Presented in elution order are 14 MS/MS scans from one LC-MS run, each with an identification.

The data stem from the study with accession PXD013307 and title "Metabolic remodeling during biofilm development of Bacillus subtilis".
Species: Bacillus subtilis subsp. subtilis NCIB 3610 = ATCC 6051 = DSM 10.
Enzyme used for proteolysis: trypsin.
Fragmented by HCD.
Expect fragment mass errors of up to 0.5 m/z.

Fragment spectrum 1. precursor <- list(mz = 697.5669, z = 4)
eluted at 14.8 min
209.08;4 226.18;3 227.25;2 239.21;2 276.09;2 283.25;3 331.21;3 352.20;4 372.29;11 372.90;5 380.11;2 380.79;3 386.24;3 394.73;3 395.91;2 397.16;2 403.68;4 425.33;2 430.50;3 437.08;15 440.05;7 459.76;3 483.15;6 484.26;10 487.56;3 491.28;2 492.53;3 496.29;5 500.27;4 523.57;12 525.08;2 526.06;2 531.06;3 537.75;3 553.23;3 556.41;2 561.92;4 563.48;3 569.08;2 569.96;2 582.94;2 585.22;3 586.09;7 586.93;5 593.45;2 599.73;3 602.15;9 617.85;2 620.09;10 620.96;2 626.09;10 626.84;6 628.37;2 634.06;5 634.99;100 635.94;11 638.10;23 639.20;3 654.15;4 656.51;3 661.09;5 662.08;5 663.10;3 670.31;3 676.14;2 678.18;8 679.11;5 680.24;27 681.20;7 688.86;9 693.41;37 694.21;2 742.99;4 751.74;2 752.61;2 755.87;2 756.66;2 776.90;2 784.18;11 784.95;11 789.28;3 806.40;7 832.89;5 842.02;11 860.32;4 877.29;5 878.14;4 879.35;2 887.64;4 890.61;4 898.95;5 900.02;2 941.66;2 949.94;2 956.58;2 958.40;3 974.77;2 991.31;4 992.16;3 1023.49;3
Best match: QYRDDQANNDGNKPPSDESRNPNR (99%)
Mods: none
Calculated monoisotopic mass: 2786.2353 Da
Observed mass: 2786.238 Da
Identified fragments:
386.24 y3 +PNR
500.27 y4 +N
372.29 y6(2+) +SR
437.08 y7(2+) +E
634.99 y11(2+)
784.18 y14(2+) +GNK
523.57 y14(3+)
842.02 y15(2+) +D
806.40 b6
877.29 b7 +A
693.41 parent-H2O(4+)
878.14 b7 M+1

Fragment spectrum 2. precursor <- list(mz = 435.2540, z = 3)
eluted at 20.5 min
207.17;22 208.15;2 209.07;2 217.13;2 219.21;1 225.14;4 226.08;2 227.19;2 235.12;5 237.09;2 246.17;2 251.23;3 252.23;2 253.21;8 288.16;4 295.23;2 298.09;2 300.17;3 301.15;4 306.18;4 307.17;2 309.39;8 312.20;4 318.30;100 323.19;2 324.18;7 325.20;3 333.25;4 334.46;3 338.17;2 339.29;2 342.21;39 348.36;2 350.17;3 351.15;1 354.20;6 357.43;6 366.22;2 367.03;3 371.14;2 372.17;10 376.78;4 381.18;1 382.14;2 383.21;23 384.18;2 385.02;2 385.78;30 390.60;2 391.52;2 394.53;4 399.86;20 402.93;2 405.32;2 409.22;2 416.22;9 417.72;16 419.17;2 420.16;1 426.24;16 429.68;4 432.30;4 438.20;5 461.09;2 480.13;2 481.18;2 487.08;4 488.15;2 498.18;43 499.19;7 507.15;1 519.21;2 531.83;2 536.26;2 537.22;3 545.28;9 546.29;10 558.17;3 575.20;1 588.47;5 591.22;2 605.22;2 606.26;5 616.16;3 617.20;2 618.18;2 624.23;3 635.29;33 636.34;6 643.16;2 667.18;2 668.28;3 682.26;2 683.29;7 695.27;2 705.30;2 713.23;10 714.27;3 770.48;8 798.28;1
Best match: KLIVHPAEPSGR (90%)
Mods: none
Calculated monoisotopic mass: 1302.7408 Da
Observed mass: 1302.740 Da
Identified fragments:
416.22 y4
545.28 y5 +E
713.23 y7 +PA
714.27 y7 M+1

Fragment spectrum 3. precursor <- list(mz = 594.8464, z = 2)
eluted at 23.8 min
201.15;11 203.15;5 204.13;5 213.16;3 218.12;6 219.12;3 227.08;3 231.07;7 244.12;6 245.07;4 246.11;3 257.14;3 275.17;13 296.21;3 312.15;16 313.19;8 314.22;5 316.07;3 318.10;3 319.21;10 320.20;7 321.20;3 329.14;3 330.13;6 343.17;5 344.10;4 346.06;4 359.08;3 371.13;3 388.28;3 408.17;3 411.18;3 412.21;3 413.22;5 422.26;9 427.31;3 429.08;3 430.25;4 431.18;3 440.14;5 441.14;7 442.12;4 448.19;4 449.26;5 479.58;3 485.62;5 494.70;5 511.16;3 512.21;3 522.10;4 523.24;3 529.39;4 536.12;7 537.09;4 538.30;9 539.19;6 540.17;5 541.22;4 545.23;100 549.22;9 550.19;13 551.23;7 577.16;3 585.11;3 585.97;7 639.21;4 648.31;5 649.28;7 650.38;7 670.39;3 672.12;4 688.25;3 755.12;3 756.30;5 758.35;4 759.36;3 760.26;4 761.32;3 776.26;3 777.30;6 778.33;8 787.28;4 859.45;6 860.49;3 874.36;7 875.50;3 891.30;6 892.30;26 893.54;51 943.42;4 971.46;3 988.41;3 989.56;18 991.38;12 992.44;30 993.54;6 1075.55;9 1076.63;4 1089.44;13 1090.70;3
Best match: ISETEQLIKK (90%)
Mods: none
Calculated monoisotopic mass: 1187.6762 Da
Observed mass: 1187.678 Da
Identified fragments:
275.17 y2 +KK
388.28 y3 +I
758.35 y6 +EQL
859.45 y7 +T
1075.55 y9 +SE
538.30 y9(2+)
201.15 b2 +IS
330.13 b3 +E
688.25 b6 +TEQ
312.15 b3-H2O
413.22 b4-H2O
860.49 y7 M+1
1076.63 y9 M+1

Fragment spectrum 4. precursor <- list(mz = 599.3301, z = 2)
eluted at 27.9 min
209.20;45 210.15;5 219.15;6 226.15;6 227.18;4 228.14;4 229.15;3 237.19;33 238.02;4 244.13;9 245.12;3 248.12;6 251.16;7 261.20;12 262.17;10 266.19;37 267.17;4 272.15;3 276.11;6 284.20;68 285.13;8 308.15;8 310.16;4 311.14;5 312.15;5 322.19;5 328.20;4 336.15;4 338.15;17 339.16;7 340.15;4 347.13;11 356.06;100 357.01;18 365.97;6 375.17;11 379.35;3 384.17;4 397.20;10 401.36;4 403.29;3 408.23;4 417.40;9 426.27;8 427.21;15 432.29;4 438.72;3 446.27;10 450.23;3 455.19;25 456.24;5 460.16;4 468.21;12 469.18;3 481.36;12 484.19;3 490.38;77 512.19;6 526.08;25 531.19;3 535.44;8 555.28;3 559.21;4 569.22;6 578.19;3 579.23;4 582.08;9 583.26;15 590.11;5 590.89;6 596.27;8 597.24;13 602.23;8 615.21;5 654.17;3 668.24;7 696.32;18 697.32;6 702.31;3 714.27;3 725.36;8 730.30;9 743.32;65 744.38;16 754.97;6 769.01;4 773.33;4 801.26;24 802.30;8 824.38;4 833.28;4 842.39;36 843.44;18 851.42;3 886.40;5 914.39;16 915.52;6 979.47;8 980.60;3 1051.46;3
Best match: FAHVFQAIHK (99%)
Mods: none
Calculated monoisotopic mass: 1196.6455 Da
Observed mass: 1196.646 Da
Identified fragments:
284.20 y2 +HK
397.20 y3 +I
468.21 y4 +A
596.27 y5 +Q
743.32 y6 +F
842.39 y7 +V
979.47 y8 +H
490.38 y8(2+)
219.15 b2 +FA
356.06 b3 +H
455.19 b4 +V
602.23 b5 +F
730.30 b6 +Q
801.26 b7 +A
914.39 b8 +I
1051.46 b9 +H
266.19 y2-H2O
450.23 y4-H2O
579.23 y5-NH3
725.36 y6-H2O
338.15 b3-H2O
427.21 a4
702.31 a6
773.33 a7
886.40 a8
357.01 b3 M+1
456.24 b4 M+1
469.18 y4 M+1
744.38 y6 M+1
802.30 b7 M+1
843.44 y7 M+1
915.52 b8 M+1
980.60 y8 M+1

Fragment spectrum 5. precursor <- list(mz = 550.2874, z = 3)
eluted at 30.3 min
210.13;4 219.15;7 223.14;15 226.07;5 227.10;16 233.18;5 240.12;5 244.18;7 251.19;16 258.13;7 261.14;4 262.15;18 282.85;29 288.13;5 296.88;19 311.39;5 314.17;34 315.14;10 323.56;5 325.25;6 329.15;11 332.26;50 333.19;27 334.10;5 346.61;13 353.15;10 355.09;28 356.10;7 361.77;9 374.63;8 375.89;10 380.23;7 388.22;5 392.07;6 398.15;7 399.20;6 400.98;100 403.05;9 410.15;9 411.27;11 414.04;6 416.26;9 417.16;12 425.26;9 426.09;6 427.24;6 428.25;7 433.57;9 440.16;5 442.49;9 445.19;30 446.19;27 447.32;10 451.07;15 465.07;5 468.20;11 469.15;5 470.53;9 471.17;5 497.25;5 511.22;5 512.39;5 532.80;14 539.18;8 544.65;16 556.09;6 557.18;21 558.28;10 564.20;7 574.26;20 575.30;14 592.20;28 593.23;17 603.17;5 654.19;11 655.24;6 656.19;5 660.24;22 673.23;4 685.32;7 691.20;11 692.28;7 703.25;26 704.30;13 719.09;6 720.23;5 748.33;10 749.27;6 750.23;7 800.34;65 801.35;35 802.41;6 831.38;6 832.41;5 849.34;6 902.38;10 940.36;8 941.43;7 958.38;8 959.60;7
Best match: GHHIFVGTPEQLADK (99%)
Mods: none
Calculated monoisotopic mass: 1647.8369 Da
Observed mass: 1647.840 Da
Identified fragments:
262.15 y2 +DK
446.19 y4 +LA
574.26 y5 +Q
703.25 y6 +E
800.34 y7 +P
400.98 y7(2+)
958.38 y9 +GT
332.26 b3 +GHH
445.19 b4 +I
223.14 b4(2+)
592.20 b5 +F
296.88 b5(2+)
748.33 b7 +VG
374.63 b7(2+)
849.34 b8 +T
425.26 b8(2+)
314.17 b3-H2O
831.38 b8-H2O
416.26 b8-H2O(2+)
417.16 a4
447.32 y4 M+1
704.30 y6 M+1
749.27 b7 M+1
801.35 y7 M+1

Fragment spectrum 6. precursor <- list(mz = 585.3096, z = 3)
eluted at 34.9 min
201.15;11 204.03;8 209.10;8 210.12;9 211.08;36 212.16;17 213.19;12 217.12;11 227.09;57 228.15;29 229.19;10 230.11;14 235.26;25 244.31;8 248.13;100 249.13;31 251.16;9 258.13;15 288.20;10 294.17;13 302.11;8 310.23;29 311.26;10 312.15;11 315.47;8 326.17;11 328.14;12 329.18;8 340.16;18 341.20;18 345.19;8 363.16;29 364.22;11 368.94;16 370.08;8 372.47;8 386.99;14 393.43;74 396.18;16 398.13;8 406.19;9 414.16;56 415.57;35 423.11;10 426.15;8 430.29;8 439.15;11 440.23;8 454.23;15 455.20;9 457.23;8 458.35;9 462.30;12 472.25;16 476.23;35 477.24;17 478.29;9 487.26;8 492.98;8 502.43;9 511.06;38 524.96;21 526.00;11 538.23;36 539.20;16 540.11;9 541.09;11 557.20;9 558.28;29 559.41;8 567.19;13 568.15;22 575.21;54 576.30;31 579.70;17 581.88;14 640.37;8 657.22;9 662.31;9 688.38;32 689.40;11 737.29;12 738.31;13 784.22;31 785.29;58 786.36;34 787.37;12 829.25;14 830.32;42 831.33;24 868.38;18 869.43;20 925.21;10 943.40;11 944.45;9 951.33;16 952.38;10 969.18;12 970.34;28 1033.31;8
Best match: YLHPENGGTPLVIDTK (99%)
Mods: none
Calculated monoisotopic mass: 1752.9046 Da
Observed mass: 1752.907 Da
Identified fragments:
248.13 y2 +TK
363.16 y3 +D
476.23 y4 +I
575.21 y5 +V
688.38 y6 +L
785.29 y7 +P
393.43 y7(2+)
943.40 y9 +GT
472.25 y9(2+)
414.16 b3 +YLH
406.19 b7(2+)
868.38 b8 +G
230.11 y2-H2O
396.18 b3-H2O
737.29 b6-NH3
558.28 y5-NH3 or y11(2+)
689.40 y6 M+1
786.36 y7 M+1

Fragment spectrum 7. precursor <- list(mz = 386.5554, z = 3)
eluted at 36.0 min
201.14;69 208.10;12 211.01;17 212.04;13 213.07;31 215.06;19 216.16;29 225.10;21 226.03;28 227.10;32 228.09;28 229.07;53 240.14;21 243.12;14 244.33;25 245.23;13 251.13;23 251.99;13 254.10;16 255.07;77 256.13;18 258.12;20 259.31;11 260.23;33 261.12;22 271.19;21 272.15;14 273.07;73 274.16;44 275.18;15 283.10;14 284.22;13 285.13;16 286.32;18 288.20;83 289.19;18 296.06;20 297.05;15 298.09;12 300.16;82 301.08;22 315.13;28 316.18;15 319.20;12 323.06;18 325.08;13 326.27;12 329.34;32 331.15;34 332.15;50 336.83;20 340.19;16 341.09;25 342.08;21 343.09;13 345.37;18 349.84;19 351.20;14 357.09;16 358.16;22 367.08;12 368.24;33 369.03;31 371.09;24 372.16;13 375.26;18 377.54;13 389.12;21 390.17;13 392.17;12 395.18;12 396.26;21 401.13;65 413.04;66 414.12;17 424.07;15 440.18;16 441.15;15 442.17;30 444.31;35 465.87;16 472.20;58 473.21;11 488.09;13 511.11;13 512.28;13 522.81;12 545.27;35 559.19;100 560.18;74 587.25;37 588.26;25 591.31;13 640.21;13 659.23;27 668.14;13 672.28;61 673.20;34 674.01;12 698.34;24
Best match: LLSGAEDALLR (98%)
Mods: none
Calculated monoisotopic mass: 1156.6452 Da
Observed mass: 1156.644 Da
Identified fragments:
288.20 y2 +LR
401.13 y3 +L
472.20 y4 +A
587.25 y5 +D
522.81 y10(2+)
227.10 b2 +LL
371.09 b4 +SG
442.17 b5 +A
296.06 b3-H2O
473.21 y4 M+1

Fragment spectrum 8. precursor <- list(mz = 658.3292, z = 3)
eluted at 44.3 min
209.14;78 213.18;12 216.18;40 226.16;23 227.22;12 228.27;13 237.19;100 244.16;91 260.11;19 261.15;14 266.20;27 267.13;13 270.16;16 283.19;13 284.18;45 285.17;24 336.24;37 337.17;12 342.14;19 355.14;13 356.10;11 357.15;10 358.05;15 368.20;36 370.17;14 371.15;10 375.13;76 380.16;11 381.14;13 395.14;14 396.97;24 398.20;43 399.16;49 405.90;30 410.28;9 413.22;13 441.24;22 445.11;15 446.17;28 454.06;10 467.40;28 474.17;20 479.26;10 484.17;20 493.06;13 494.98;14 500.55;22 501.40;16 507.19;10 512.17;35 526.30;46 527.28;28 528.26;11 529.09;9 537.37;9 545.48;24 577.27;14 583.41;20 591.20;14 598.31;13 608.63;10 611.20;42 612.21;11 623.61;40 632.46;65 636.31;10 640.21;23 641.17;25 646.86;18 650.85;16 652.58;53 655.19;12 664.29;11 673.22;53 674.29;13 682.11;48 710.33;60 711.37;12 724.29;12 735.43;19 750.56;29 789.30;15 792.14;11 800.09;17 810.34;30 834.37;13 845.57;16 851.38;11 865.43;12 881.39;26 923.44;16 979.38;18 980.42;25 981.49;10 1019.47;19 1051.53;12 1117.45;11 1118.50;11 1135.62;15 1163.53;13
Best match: NEMVHVPDGIAHFLEHK (99%)
Mods: none
Calculated monoisotopic mass: 1971.9625 Da
Observed mass: 1971.966 Da
Identified fragments:
284.18 y2 +HK
413.22 y3 +E
526.30 y4 +L
810.34 y6 +HF
405.90 y6(2+)
881.39 y7 +A
1051.53 y9 +GI
632.46 y11(2+) +PD
682.11 y12(2+) +V
750.56 y13(2+) +H
800.09 y14(2+) +V
865.43 y15(2+) +M
244.16 b2 +NE
375.13 b3 +M
474.17 b4 +V
611.20 b5 +H
710.33 b6 +V
979.38 b9 +PDG
1163.53 b11 +IA
650.85 b12(2+) +H
724.29 b13(2+) +F
845.57 b15(2+) +LE
266.20 y2-H2O
216.18 a2
446.17 a4
652.58 parent-H2O(3+)
612.21 b5 M+1
711.37 b6 M+1

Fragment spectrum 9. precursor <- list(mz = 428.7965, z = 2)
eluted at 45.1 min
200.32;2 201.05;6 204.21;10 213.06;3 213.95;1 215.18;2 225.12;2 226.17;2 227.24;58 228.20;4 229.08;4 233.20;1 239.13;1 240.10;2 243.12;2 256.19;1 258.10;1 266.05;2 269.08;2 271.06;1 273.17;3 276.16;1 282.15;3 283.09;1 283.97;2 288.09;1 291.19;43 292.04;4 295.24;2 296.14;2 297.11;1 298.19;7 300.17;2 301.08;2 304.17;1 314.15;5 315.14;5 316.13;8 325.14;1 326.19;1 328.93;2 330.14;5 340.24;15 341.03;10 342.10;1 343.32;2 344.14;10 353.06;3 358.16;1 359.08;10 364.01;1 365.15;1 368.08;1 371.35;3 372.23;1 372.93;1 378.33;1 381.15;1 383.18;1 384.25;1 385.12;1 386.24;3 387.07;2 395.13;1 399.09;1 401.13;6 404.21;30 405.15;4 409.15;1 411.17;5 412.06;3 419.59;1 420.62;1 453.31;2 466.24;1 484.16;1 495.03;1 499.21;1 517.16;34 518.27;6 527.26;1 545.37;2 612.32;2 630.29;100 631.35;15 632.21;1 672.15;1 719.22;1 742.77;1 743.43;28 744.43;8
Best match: ILLLISGK (99%)
Mods: none
Calculated monoisotopic mass: 855.5793 Da
Observed mass: 855.578 Da
Identified fragments:
204.21 y2 +GK
291.19 y3 +S
404.21 y4 +I
517.16 y5 +L
630.29 y6 +L
316.13 y6(2+)
743.43 y7 +L
227.24 b2 +IL
340.24 b3 +L
453.31 b4 +L
273.17 y3-H2O
386.24 y4-H2O
612.32 y6-H2O
405.15 y4 M+1
518.27 y5 M+1
631.35 y6 M+1
744.43 y7 M+1

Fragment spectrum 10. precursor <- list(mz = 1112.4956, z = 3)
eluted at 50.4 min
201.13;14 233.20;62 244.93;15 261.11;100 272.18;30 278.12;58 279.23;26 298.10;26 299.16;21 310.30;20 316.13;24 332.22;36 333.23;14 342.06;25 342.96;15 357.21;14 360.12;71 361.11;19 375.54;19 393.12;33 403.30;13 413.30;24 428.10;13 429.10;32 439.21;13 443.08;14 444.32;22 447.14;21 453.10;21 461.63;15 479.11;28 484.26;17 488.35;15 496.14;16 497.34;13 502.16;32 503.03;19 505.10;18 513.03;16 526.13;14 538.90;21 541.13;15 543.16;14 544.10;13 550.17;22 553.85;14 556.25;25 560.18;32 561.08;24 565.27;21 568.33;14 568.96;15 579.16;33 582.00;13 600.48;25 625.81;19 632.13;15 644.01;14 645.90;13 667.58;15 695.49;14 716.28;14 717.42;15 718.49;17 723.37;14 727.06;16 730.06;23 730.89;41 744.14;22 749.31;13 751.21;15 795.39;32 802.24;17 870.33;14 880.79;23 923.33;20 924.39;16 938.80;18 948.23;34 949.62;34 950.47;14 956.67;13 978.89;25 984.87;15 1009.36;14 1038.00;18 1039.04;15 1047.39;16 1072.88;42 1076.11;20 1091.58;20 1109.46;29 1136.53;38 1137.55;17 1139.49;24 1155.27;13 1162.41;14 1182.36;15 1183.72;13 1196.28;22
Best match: SMPYVPPM[Oxidation]PNLQENVYPEADVNDYYDMK (90%)
Mods: oxidation on M8
Calculated monoisotopic mass: 3334.4509 Da
Observed mass: 3334.465 Da
Identified fragments:
278.12 y2 +MK
393.12 y3 +D
556.25 y4 +Y
360.12 y5(2+) +Y
948.23 y7 +ND
1047.39 y8 +V
1162.41 y9 +D
316.13 b3 +SMP
479.11 b4 +Y
938.80 b16(2+)
261.11 y2-NH3
298.10 b3-H2O
560.18 b5-H2O

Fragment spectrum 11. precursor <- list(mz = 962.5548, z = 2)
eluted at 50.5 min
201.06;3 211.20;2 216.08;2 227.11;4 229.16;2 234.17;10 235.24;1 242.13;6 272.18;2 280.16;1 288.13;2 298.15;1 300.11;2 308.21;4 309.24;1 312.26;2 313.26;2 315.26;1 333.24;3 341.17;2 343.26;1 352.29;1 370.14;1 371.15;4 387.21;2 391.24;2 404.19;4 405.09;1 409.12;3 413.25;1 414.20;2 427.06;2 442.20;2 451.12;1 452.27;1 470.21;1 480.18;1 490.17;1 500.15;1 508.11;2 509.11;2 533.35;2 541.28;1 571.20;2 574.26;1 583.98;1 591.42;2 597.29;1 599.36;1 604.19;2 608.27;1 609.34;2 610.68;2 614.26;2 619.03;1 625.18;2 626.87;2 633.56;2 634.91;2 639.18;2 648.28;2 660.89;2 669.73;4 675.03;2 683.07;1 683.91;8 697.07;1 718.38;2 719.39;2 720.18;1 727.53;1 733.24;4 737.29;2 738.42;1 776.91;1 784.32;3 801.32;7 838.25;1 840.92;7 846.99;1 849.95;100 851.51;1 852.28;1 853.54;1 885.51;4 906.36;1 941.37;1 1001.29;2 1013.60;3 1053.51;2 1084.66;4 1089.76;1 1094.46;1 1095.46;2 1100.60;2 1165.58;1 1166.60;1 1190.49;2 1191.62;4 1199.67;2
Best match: LLPPLTVTKDEIAEAVSK (95%)
Mods: none
Calculated monoisotopic mass: 1923.0928 Da
Observed mass: 1923.095 Da
Identified fragments:
234.17 y2 +SK
333.24 y3 +V
404.19 y4 +A
533.35 y5 +E
604.19 y6 +A
849.95 y16(2+)
227.11 b2 +LL
387.21 y4-NH3
405.09 y4 M+1

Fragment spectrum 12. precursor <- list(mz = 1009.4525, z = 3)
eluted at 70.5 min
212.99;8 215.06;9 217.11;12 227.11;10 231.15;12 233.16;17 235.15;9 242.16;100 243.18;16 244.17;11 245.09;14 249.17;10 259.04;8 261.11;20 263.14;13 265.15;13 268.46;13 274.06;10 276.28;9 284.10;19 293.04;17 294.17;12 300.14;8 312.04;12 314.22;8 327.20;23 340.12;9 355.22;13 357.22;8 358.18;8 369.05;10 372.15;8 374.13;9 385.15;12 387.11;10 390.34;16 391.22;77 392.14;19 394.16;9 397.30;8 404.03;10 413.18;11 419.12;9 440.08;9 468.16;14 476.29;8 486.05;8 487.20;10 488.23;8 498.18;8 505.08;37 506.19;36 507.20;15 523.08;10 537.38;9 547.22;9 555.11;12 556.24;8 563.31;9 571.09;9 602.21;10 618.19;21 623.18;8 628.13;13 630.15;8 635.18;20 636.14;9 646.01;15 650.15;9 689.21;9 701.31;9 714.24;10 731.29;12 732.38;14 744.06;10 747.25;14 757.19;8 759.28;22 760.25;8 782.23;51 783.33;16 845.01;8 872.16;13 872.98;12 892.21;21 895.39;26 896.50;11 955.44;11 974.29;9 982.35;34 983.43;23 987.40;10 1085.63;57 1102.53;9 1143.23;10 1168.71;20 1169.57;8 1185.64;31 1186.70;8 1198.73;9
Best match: ELDQC[Carbamidomethyl]LLTEYEFDSDWSLFEDPFK (99%)
Mods: carbamidomethylation on C5
Calculated monoisotopic mass: 3025.3215 Da
Observed mass: 3025.336 Da
Identified fragments:
391.22 y3 +PFK
635.18 y5 +ED
782.23 y6 +F
895.39 y7 +L
982.35 y8 +S
1168.71 y9 +W
486.05 b4
759.28 b6 +C[Carbamidomethyl]L
1102.53 b9 +LTE
340.12 b3-H2O
468.16 b4-H2O
628.13 b5-H2O
955.44 b8-H2O
215.06 a2
618.19 y5-NH3 or a5
392.14 y3 M+1
636.14 y5 M+1
760.25 b6 M+1
783.33 y6 M+1
896.50 y7 M+1
983.43 y8 M+1
1169.57 y9 M+1

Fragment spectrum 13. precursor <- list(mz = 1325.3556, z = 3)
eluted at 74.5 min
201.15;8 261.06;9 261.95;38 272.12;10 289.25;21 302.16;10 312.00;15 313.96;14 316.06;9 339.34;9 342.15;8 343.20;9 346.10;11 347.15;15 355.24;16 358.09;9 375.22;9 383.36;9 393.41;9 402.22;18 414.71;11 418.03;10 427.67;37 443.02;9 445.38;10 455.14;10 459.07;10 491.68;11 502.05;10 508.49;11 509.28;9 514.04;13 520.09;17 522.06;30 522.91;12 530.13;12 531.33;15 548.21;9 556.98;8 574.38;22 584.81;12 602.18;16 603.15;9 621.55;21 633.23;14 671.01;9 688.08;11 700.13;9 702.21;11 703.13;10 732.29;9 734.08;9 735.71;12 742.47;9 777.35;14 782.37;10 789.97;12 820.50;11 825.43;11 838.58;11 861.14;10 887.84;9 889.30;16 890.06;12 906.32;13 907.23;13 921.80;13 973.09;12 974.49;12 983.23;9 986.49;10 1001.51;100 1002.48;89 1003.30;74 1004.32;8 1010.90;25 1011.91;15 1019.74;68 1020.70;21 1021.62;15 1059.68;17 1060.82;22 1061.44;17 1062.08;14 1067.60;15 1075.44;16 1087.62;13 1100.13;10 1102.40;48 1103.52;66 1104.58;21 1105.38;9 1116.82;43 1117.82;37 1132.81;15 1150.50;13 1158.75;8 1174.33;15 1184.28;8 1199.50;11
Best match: VTGHLLGVEIPNPSM[Oxidation]ISEEVIIVAEDLTPSDTAQLNR (90%)
Mods: oxidation on M15
Calculated monoisotopic mass: 3973.0354 Da
Observed mass: 3973.045 Da
Identified fragments:
289.25 y2 +NR
402.22 y3 +L
1001.51 y9
1102.40 y10 +T
201.15 b2 +VT
508.49 b5 +GHL
621.55 b6 +L
1019.74 b10
1010.90 b19(2+)
1116.82 b21(2+) or b11
1020.70 b10 M+1

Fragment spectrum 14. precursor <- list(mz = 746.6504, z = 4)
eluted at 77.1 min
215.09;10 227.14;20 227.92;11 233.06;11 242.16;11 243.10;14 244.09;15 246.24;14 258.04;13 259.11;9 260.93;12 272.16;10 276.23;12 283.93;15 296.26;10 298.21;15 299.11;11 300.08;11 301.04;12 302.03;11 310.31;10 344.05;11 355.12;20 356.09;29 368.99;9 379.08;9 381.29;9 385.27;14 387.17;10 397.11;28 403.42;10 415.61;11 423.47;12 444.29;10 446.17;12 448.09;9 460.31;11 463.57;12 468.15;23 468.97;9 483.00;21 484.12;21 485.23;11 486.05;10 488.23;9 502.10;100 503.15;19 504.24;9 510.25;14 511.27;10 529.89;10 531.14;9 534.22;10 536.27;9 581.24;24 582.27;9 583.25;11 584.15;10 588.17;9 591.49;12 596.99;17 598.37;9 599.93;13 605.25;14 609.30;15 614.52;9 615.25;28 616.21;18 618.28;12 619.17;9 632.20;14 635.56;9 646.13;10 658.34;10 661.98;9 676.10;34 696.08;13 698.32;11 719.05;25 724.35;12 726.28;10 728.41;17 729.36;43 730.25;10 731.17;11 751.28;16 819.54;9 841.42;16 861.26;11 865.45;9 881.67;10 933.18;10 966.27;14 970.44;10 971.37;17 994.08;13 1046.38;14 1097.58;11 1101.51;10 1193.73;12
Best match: ILQLLQTASAGEDMLIGQMELLLPEEK (90%)
Mods: none
Calculated monoisotopic mass: 2982.5657 Da
Observed mass: 2982.572 Da
Identified fragments:
276.23 y2 +EK
502.10 y4 +PE
615.25 y5 +L
728.41 y6 +L
841.42 y7 +L
970.44 y8 +E
1101.51 y9 +M
227.14 b2 +IL
355.12 b3 +Q
468.15 b4 +L
581.24 b5 +L
468.97 b4 M+1
503.15 y4 M+1
582.27 b5 M+1